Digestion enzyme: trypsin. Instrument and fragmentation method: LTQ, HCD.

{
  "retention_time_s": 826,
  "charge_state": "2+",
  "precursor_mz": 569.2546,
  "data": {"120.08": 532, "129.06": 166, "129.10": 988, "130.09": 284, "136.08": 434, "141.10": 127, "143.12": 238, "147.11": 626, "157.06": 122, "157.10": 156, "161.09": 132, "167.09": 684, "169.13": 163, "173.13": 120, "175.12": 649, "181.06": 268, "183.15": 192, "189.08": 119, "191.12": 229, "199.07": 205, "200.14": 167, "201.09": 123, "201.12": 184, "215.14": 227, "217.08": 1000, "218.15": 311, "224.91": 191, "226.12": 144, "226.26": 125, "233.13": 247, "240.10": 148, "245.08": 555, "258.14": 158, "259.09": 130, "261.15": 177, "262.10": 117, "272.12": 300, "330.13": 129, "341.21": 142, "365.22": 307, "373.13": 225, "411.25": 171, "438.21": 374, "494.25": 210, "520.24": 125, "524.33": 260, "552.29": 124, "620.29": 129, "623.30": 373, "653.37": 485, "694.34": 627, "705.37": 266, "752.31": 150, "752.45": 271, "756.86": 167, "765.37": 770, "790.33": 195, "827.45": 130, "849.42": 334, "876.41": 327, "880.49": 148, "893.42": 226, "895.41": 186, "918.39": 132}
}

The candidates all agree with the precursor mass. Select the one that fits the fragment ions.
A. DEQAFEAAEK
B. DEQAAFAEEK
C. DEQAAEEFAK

C = DEQAAEEFAK.

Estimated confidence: 99%
Fragment assignments: immonium F (120.08); y1-H2O (129.10); y1-NH3 (130.09); y1 (147.11); y2-H2O (200.14); y2-NH3 (201.12); a2 (217.08); y2 (218.15); b2 (245.08); int(AAE) (272.12); int(AEE) (330.13); y3 (365.22); b3 (373.13); y8-H2O 2+ (438.21); y4 (494.25); y5 (623.30); y6 (694.34); y7 (765.37); y8-NH3 (876.41); y8 (893.42)
Likely interfering peptide: KPLTGTTQQVEIHVR (3+), giving y1 (175.12); y3 (411.25); y4 (524.33); y5 (653.37); y7 (880.49)